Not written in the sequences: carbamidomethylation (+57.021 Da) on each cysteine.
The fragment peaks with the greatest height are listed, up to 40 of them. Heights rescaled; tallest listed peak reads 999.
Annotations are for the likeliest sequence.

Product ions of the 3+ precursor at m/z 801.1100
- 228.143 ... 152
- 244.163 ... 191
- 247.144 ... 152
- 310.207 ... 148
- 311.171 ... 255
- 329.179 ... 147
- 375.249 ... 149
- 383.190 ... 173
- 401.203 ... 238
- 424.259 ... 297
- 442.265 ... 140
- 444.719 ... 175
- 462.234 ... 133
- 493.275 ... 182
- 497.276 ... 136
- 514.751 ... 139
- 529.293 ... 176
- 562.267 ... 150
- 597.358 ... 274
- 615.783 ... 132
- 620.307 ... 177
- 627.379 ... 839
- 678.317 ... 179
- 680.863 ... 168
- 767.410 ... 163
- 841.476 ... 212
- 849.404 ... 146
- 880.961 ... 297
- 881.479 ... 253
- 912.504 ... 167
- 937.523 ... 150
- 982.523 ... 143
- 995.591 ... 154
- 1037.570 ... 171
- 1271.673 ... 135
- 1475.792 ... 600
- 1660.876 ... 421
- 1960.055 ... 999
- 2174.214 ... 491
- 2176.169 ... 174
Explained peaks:
627.379,y6
841.476,y8
912.504,y9
1475.792,y14
1660.876,y16
1960.055,y19
2174.214,y21
329.179,b3
442.265,b4
529.293,b5
680.863,y13-H2O++
311.171,b3-H2O
424.259,b4-H2O
383.190,AVDP internal
Peptide matches:
1. NITLSLVANPSHLEAVDPVVQGK	90%
Modified residues: none; Elemental formula: C106H177N29O34; Precursor error: +2.9 ppm; Share of listed intensity explained: 53%; Cleavages seen: 9 of 22; Species: Mus musculus

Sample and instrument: Sampled organism(s): Mus musculus. Sample conditions: material: sperm from caudal epididymis; time: 8 weeks old; multiplexed genotypes: Tmem232 knockout and wild type. Digestion enzyme: trypsin. Data acquired on timsTOF Pro. These are deconvoluted peaks, so an ion of higher charge, the precursor included, can appear at its 1+ m/z.